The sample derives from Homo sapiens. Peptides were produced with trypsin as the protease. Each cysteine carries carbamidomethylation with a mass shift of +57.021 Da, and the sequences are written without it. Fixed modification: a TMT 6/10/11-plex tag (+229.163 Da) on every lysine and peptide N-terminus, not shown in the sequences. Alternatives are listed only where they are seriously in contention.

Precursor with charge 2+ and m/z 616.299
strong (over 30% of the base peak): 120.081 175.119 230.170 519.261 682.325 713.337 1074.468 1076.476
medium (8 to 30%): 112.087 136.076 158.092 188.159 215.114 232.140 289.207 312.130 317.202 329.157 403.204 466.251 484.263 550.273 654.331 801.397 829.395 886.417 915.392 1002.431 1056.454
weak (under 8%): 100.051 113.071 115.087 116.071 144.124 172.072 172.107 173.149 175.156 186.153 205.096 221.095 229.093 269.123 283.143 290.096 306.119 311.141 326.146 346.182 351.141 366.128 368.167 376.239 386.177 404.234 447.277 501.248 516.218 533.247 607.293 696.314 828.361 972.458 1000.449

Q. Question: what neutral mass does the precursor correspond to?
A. 1230.583 Da; that is (m/z − 1.00728) times 2.

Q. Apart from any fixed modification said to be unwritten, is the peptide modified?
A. No, none.

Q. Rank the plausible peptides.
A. SSDYFGNGR, 99%

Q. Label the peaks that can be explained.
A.
175.119 → y1
232.140 → y2
346.182 → y3
403.204 → y4
550.273 → y5
713.337 → y6
828.361 → y7
915.392 → y8
317.202 → b1
404.234 → b2
519.261 → b3
682.325 → b4
829.395 → b5
886.417 → b6
1000.449 → b7
158.092 → y1-NH3
215.114 → y2-NH3
329.157 → y3-NH3
386.177 → y4-NH3
533.247 → y5-NH3
696.314 → y6-NH3
501.248 → b3-H2O
289.207 → a1
376.239 → a2
654.331 → a4
801.397 → a5
972.458 → a7
607.293 → prec-H2O²⁺
172.072 → internal GN
205.096 → internal FG
229.093 → internal GNG
283.143 → internal YF-CO
311.141 → internal YF
366.128 → internal SDY
112.087 → immonium R-NH3
120.081 → immonium F
136.076 → immonium Y
230.170 → whole tag

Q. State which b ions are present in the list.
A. b1, b2, b3, b4, b5, b6 and b7.

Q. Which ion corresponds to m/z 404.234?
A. m/z 404.234 is due to b2, that is, the first 2 residues (SS), charge 1+.

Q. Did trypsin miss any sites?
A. Zero.